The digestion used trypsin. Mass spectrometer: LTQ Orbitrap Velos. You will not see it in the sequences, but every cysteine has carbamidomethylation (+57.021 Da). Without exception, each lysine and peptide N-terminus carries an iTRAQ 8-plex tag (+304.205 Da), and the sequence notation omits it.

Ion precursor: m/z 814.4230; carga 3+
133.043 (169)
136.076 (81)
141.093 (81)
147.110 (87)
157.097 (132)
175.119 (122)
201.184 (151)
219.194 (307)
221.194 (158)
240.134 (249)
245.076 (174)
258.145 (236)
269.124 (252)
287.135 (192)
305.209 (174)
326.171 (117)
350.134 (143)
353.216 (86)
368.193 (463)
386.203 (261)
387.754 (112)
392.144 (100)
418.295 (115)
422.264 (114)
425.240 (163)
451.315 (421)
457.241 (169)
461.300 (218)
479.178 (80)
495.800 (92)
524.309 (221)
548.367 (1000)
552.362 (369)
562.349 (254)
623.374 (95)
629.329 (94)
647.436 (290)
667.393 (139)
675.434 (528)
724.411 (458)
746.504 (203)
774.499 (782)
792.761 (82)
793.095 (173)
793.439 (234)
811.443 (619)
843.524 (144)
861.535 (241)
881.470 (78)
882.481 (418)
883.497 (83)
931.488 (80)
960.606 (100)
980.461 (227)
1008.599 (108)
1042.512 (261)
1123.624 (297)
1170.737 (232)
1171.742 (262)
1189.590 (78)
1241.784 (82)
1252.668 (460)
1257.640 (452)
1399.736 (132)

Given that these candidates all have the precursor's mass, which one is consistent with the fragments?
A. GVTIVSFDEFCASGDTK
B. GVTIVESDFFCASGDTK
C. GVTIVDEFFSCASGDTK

Chosen: A (GVTIVSFDEFCASGDTK).

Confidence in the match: secure, 99%
Assignments: 133.04 is imm C(cam); 245.08 is internal DE; 305.21 is tag ion; 350.13 is internal SFD; 392.14 is internal FDE; 451.32 is y1; 461.30 is b2; 479.18 is internal SFDE; 552.36 is y2; 562.35 is b3; 647.44 is a4; 667.39 is y3; 675.43 is b4; 724.41 is y4; 746.50 is a5; 774.50 is b5; 793.44 is y5-H2O; 811.44 is y5; 843.52 is b6-H2O; 861.54 is b6; 882.48 is y6; 1008.60 is b7; 1042.51 is y7; 1123.62 is b8; 1189.59 is y8; 1252.67 is b9; 1399.74 is b10